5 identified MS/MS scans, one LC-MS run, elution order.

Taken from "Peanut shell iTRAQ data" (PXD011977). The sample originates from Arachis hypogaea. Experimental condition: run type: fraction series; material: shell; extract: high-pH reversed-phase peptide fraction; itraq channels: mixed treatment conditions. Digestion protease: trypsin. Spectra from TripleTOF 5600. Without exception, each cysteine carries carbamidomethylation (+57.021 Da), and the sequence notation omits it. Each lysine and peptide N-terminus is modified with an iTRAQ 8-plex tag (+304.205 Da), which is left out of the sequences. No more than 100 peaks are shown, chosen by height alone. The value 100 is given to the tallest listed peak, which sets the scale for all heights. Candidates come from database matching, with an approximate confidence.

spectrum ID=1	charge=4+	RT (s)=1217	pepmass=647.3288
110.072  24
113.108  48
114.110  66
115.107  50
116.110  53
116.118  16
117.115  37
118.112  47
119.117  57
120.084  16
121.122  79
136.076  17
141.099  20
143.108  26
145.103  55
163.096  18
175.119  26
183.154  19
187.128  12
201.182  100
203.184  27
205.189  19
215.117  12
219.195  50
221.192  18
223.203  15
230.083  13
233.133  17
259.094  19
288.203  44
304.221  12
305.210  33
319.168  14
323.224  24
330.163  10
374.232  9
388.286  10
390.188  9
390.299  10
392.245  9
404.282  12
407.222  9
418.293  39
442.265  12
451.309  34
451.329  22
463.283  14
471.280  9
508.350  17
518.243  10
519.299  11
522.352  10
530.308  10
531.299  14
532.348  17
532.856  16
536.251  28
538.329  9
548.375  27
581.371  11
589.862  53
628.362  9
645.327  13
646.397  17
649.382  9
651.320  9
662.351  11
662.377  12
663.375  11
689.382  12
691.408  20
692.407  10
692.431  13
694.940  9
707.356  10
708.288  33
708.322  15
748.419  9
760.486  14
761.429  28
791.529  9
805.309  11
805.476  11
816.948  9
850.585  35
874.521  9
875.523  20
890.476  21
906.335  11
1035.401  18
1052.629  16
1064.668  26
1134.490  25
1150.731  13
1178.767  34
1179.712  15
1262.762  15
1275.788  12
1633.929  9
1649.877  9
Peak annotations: 175.119 is y1 +R | 536.251 is y4 +EMT | 708.288 is y6 +GD | 418.293 is b1 +I | 850.585 is b2 +K | 589.862 is b5 2+ +VDN | 1275.788 is b6 +P | 694.940 is b7 2+ +I | 390.188 is y3-NH3 | 518.243 is y4-H2O | 805.309 is y7-H2O | 1035.401 is y9-CH4SO | 390.299 is a1 | 305.210 is whole tag | 113.108 is reporter | 114.110 is reporter | 115.107 is reporter | 116.110 is reporter | 116.118 is reporter | 117.115 is reporter | 118.112 is reporter | 119.117 is reporter | 121.122 is reporter
Top hit: IKVDNPIVEM[Oxidation]DGDEMTR
Probability: 99%
Other possibilities: none
Formula: C95[13C]14H184N28[15N]2O37S2; Monoisotopic mass: 2585.3290 Da; Bond coverage: 8 of 16

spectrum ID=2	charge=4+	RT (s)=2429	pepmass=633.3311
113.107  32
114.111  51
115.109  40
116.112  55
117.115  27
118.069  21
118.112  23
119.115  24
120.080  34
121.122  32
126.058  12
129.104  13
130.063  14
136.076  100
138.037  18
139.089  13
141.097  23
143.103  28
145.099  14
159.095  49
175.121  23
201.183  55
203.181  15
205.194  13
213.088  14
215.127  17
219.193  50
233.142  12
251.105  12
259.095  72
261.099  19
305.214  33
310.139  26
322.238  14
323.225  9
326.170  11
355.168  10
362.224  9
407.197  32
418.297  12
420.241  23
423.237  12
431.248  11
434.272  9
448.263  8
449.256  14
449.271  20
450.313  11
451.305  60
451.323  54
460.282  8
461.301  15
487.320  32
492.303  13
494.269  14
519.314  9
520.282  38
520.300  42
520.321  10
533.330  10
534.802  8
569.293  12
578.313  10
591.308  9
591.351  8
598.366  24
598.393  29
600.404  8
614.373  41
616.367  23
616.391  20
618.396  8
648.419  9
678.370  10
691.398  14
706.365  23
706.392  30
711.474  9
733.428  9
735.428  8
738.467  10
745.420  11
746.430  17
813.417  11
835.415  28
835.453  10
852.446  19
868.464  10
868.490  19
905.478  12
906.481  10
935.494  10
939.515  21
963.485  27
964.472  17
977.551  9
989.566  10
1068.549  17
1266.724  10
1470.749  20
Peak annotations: 451.323 is y1 +K | 614.373 is y2 +Y | 977.551 is y5 +SYL | 449.271 is b2 +GS | 520.300 is b3 +A | 706.392 is b4 +W | 835.415 is b5 +E | 963.485 is b6 +Q | 678.370 is y9-H2O 2+ | 431.248 is b2-H2O | 492.303 is a3 | 935.494 is a6 | 310.139 is int(PPD) | 326.170 is int(PDL) | 407.197 is int(PPPD) | 136.076 is immonium Y | 159.095 is immonium W | 305.214 is whole tag | 113.107 is reporter | 114.111 is reporter | 115.109 is reporter | 116.112 is reporter | 117.115 is reporter | 118.112 is reporter | 119.115 is reporter | 121.122 is reporter
Top hit: GSAWEQPPPDLASYLYK
Probability: 99%
Other possibilities: none
Formula: C104[13C]14H176N26[15N]2O33; Monoisotopic mass: 2529.3365 Da; Bond coverage: 8 of 16

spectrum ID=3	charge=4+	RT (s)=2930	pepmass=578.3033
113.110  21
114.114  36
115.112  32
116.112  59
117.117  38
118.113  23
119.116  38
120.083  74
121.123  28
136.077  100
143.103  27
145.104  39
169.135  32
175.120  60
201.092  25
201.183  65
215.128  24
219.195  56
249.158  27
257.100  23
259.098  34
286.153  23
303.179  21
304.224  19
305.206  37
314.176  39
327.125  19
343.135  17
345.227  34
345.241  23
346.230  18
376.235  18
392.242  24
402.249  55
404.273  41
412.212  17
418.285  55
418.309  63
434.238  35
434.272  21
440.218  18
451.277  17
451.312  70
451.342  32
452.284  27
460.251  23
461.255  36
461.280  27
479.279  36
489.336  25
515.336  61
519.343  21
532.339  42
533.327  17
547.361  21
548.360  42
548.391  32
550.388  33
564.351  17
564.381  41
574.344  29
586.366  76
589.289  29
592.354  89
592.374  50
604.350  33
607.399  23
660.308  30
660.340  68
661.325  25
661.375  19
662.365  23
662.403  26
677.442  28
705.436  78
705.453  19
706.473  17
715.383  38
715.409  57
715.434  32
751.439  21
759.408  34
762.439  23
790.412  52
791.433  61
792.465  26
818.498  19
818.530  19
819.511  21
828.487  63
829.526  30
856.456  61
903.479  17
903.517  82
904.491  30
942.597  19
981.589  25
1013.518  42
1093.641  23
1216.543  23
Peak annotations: 175.120 is y1 +R | 345.227 is y3 +IG | 460.251 is y4 +D | 589.289 is y5 +E | 660.340 is y6 +A | 759.408 is y7 +V | 856.456 is y8 +P | 392.242 is b1 +S | 479.279 is b2 +S | 592.354 is b3 +L | 705.453 is b4 +L | 818.530 is b5 +L | 981.589 is b6 +Y | 574.344 is b3-H2O | 451.277 is a2 | 136.077 is immonium Y | 113.110 is reporter | 114.114 is reporter | 115.112 is reporter | 116.112 is reporter | 117.117 is reporter | 118.113 is reporter | 119.116 is reporter | 121.123 is reporter | 346.230 is y3 13C
Top hit: SSLLLYIDGTSPVAEDIGR
Probability: 99%
Other possibilities: none
Formula: C95[13C]7H168N25[15N]O34; Monoisotopic mass: 2309.2421 Da; Bond coverage: 13 of 18

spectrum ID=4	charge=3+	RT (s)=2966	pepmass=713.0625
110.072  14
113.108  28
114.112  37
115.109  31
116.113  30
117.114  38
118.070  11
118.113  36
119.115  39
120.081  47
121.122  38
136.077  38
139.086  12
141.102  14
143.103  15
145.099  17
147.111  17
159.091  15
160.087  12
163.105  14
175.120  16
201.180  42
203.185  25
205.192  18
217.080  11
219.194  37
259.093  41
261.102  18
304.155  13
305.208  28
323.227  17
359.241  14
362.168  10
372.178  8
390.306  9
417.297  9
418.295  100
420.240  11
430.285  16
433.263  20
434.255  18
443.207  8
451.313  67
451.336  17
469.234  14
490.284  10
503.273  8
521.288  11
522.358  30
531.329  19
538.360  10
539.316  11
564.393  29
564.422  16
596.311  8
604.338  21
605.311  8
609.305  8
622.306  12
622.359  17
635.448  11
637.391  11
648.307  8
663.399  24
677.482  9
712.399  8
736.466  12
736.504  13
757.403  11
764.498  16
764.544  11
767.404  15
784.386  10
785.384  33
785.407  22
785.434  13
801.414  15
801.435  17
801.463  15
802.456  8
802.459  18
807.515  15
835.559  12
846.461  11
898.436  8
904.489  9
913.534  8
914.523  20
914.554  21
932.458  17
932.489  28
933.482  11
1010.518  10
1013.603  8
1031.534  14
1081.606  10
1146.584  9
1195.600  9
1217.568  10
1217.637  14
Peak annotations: 451.313 is y1 +K | 522.358 is y2 +A | 635.448 is y3 +I | 807.515 is y5 +AT | 434.255 is b1 +E | 521.288 is b2 +S | 785.407 is b4 +TY | 932.458 is b5 +F | 1031.534 is b6 +V | 1146.584 is b7 +D | 503.273 is b2-H2O | 757.403 is a4 | 136.077 is immonium Y | 113.108 is reporter | 114.112 is reporter | 115.109 is reporter | 116.113 is reporter | 117.114 is reporter | 118.113 is reporter | 119.115 is reporter | 121.122 is reporter
Top hit: ESTYFVDAIATIAK
Probability: 99%
Other possibilities: none
Formula: C84[13C]14H157N21[15N]2O29; Monoisotopic mass: 2136.1928 Da; Bond coverage: 10 of 13

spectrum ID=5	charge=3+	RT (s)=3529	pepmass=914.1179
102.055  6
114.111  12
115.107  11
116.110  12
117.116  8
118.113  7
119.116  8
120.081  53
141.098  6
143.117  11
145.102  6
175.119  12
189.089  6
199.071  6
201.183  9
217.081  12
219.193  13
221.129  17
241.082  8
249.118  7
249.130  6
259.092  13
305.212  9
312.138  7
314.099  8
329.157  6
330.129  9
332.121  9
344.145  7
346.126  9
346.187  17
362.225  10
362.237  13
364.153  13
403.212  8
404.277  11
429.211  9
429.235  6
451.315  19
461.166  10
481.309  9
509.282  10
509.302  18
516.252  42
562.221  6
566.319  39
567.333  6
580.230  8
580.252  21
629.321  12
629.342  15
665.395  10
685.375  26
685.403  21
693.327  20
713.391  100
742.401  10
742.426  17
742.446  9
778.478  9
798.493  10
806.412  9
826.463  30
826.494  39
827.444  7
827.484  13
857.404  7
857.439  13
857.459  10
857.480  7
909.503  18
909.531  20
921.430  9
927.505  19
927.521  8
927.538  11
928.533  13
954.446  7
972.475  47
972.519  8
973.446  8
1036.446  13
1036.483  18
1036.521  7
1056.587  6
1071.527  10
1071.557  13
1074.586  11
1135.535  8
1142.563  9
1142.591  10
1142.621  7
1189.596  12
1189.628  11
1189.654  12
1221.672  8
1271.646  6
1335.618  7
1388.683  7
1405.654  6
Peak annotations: 175.119 is y1 +R | 346.187 is y3 +GN | 580.252 is y5 +SM[Oxidation] | 693.327 is y6 +L | 806.412 is y7 +L | 921.430 is y8 +D | 1036.483 is y9 +D | 1135.535 is y10 +V | 1335.618 is y12 +EA | 362.237 is b1 +G | 509.302 is b2 +F | 566.319 is b3 +G | 713.391 is b4 +F | 826.463 is b5 +I | 927.521 is b6 +T | 1074.586 is b7 +F | 1189.628 is b8 +D | 329.157 is y3-NH3 | 516.252 is y5-CH4SO | 972.475 is y9-CH4SO | 909.503 is b6-H2O | 1056.587 is b7-H2O | 481.309 is a2 | 330.129 is int(EEA) | 344.145 is int(DDL) | 346.126 is int(SEE) | 429.235 is int(DLLS) | 102.055 is immonium E | 305.212 is whole tag | 114.111 is reporter | 115.107 is reporter | 116.110 is reporter | 117.116 is reporter | 118.113 is reporter | 119.116 is reporter
Top hit: GFGFITFDSEEAVDDLLSM[Oxidation]GNR
Probability: 99%
Other possibilities: none
Formula: C113[13C]7H182N29[15N]O41S; Monoisotopic mass: 2739.3005 Da; Bond coverage: 17 of 21